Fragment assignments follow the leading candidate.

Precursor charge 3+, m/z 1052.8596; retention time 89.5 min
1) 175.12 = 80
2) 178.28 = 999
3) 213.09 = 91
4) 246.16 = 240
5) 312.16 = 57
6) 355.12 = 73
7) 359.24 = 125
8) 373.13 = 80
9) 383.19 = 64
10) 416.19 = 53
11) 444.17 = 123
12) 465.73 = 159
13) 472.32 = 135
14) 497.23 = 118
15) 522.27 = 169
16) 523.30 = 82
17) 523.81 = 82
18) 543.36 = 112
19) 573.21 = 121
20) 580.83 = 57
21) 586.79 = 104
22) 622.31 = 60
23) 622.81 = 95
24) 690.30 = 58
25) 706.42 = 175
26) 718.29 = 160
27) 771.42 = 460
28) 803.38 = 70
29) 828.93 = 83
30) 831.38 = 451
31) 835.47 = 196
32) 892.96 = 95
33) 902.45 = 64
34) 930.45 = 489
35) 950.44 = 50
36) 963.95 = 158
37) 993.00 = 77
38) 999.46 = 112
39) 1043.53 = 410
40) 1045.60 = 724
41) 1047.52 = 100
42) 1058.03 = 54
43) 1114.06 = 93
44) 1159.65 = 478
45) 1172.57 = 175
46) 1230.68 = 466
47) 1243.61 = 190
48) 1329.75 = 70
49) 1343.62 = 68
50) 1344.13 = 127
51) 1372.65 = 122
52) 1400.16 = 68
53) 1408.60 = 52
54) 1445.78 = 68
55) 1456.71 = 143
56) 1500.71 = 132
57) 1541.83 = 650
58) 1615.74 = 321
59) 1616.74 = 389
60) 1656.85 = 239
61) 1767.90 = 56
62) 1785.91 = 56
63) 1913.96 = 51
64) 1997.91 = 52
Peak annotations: y1 175.12; y2 246.16; y3 359.24; y4 472.32; y5 543.36; y6 706.42; y7 835.47; y9 1045.60; y9 2+ 523.30; y10 1159.65; y11 1230.68; y12 1329.75; y14 1541.83; y14 2+ 771.42; y15 1656.85; y15 2+ 828.93; y16 2+ 892.96; y17 1913.96; y18 2+ 993.00; y20 2+ 1114.06; b6 718.29; b7 831.38; b7 2+ 416.19; b8 930.45; b8 2+ 465.73; b9 1043.53; b9 2+ 522.27; b10 1172.57; b10 2+ 586.79; b11 1243.61; b11 2+ 622.31; b12 1372.65; b13 1500.71; b14 1615.74; b17 2+ 963.95; b18 1997.91; b18 2+ 999.46; y16-NH3 1767.90; a6 690.30; a7 803.38; a8 902.45; internal DP 213.09; internal PDV 312.16; internal EQD-H2O 355.12; internal EQD 373.13; internal PDVA 383.19; internal AEQD 444.17; internal PDVAN 497.23; y9 2+ iso1 523.81; b14 iso1 1616.74
Sequence: HSYSGWIVIEAEQDPDVANPLEYALIAR [firm]
Modifications: none
Theoretical neutral mass: 3155.5564 Da
Precursor mass error: +0.2 ppm
Intensity explained: 82%
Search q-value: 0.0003
Measured neutral mass: 3155.557 Da

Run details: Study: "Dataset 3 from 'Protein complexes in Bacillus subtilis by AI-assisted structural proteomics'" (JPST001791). The biological source of the sample is Bacillus subtilis subsp. subtilis str. 168. The sample: strain: 168; material: cells, soluble proteome; treatment: in-cell crosslinking with DSSO; extract: crosslinked peptides enriched by cation exchange and size exclusion chromatography. The sample was digested using trypsin. Acquisition instrument: Orbitrap Fusion Lumos.